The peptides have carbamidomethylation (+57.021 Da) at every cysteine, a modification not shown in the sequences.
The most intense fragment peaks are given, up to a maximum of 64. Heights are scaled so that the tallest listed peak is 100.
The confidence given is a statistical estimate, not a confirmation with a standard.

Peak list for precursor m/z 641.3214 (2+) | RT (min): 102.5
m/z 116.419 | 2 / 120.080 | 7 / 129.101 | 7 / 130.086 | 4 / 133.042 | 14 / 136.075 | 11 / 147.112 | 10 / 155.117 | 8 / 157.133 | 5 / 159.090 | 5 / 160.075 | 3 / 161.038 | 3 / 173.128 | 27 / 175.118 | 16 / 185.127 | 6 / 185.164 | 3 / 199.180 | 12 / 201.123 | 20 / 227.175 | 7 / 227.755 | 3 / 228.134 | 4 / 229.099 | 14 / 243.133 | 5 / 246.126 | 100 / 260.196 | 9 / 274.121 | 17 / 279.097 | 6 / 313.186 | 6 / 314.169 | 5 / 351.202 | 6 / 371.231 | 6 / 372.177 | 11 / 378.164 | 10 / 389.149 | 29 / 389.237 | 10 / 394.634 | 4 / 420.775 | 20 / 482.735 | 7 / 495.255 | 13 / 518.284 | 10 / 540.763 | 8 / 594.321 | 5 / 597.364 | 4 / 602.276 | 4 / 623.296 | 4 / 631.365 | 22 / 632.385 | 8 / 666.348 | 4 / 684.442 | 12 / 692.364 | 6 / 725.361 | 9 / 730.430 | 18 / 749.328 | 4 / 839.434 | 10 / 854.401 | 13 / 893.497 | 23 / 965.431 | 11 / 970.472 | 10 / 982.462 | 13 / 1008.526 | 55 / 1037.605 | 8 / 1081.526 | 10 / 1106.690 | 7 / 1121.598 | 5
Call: CLDYVLEELK
Probability: 0.99
Other contenders: none
Mods: only the fixed ones
Elemental formula: C57H92N12O19S
Intensity explained: 52%
Backbone bonds with an ion: 9 of 9
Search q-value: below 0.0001
Protein match: Proline dehydrogenase 1, mitochondrial (PRODH, O43272)
Species: Homo sapiens
Order not fixed by the main ion series: none
Annotation:
mz,ion
129.10,y1-18
130.09,y1-17
133.04,a1
136.08,imm Y
147.11,y1
243.13,int(LE)
246.13,a2
260.20,y2
274.12,b2
279.10,int(DY)
371.23,y3-18
372.18,int(LEE)
378.16,int(DYV)
389.15,b3
389.24,y3
518.28,y4
631.37,y5
730.43,y6
893.50,y7
1008.53,y8
1121.60,y9

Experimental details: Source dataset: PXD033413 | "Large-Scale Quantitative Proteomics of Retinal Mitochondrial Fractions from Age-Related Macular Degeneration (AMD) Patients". Sample from Homo sapiens. Sample details: material: retinal pigment epithelium, organelle-enriched fraction; clinical group: early AMD (Minnesota Grading System stage 2). Peptides were produced with trypsin as the protease. The instrument in this experiment was Orbitrap Fusion Lumos.